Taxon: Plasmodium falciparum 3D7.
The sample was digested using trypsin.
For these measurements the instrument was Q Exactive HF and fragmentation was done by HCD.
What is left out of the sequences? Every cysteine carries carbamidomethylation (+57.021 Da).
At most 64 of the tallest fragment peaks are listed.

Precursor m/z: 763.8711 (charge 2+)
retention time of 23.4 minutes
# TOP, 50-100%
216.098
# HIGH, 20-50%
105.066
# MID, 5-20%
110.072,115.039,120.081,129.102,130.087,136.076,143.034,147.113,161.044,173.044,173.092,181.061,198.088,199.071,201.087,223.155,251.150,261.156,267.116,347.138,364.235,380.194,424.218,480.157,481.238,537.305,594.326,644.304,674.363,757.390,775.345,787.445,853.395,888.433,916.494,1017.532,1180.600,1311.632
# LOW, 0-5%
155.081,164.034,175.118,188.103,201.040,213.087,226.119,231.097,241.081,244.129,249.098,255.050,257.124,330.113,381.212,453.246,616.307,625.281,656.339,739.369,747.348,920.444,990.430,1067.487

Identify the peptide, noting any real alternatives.
SQMYTELHIYNK [0.99]

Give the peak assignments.
147.11 → y(1)
261.16 → y(2)
424.22 → y(3)
537.31 → y(4)
674.36 → y(5)
787.45 → y(6)
916.49 → y(7)
1017.53 → y(8)
1180.60 → y(9)
1311.63 → y(10)
216.10 → b(2)
347.14 → b(3)
990.43 → b(8)
129.10 → y(1)-H2O
130.09 → y(1)-NH3
244.13 → y(2)-NH3
198.09 → b(2)-H2O
199.07 → b(2)-NH3
330.11 → b(3)-NH3
625.28 → b(10)-NH3(2+)
188.10 → a(2)
213.09 → TE-H2O internal
223.16 → LH-CO internal
231.10 → TE internal
251.15 → LH internal
364.24 → LHI internal
380.19 → ELH internal
481.24 → TELH internal
110.07 → immonium H
136.08 → immonium Y

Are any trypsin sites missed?
It has none.

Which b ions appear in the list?
b2, b3 and b8.

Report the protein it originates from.
Rhoptry-associated protein 1 (PF3D7_1410400, Q8ILZ1), residues 594 to 605.